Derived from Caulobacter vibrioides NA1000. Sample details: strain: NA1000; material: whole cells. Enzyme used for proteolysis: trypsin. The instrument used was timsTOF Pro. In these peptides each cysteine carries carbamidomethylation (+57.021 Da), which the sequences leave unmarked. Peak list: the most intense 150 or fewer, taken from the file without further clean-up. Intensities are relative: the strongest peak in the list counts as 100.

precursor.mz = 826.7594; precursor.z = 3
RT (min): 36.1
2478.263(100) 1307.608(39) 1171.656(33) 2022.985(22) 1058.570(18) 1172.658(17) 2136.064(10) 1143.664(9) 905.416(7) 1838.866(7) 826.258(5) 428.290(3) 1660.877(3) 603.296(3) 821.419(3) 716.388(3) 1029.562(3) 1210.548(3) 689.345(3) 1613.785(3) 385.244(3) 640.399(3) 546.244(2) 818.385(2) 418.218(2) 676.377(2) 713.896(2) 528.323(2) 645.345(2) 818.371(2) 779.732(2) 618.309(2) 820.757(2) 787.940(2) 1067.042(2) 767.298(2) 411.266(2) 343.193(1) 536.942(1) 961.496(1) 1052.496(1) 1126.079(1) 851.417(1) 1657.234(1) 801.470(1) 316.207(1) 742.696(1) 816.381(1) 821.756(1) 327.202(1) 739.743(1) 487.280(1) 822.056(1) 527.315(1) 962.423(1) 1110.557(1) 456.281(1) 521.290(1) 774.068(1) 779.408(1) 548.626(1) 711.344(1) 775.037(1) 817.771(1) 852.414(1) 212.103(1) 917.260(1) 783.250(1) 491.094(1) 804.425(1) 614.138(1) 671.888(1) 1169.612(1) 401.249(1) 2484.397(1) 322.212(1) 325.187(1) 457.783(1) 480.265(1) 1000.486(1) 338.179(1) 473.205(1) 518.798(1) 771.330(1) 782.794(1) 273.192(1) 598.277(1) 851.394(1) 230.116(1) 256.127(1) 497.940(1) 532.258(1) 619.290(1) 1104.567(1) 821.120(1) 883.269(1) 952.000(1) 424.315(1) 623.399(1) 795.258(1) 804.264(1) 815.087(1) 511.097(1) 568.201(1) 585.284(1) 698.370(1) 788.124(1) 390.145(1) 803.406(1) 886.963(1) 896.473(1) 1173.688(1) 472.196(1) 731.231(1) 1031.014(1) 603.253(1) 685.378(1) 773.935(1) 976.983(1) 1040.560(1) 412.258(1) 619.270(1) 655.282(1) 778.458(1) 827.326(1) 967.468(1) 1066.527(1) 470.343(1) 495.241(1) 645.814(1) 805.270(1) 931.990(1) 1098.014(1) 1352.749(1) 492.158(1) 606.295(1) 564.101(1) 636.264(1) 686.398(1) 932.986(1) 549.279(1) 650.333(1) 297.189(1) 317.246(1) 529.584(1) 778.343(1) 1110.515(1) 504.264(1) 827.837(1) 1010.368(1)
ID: AASLIAIHSHGIPTGFSEAAEAEAK
Chance of being right: 99%
Modifications: none
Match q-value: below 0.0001
Source protein: Ribonuclease R (rnr, A0A0H3CAS2)
Organism: Caulobacter vibrioides
Neutral mass: 2477.256 Da
Order taken from the database: A1-S3, H8-G11, A20-E21, A22-K25
Identified fragments: 212.103 -> b3-H2O | 230.116 -> b3 | 256.127 -> int(PTG) | 325.187 -> b4-H2O | 338.179 -> int(IHS) | 343.193 -> b4 | 385.244 -> int(ASLI) | 456.281 -> b5 | 527.315 -> b6 | 618.309 -> y6 | 619.270 -> int(PTGFSE) | 640.399 -> b7 | 676.377 -> b14-H2O++ | 685.378 -> b14++ | 689.345 -> y7 | 713.896 -> b15++ | 818.385 -> y8 | 820.757 -> prec-H2O+++ | 905.416 -> y9 | 967.468 -> y19-H2O++ | 1031.014 -> b21++ | 1040.560 -> b11-H2O | 1052.496 -> y10 | 1058.570 -> b11 | 1143.664 -> a12 | 1171.656 -> b12 | 1172.658 -> b12 isotope | 1210.548 -> y12 | 1307.608 -> y13 | 1660.877 -> b17 | 1838.866 -> y18 | 2022.985 -> y20 | 2136.064 -> y21 | 2478.263 -> prec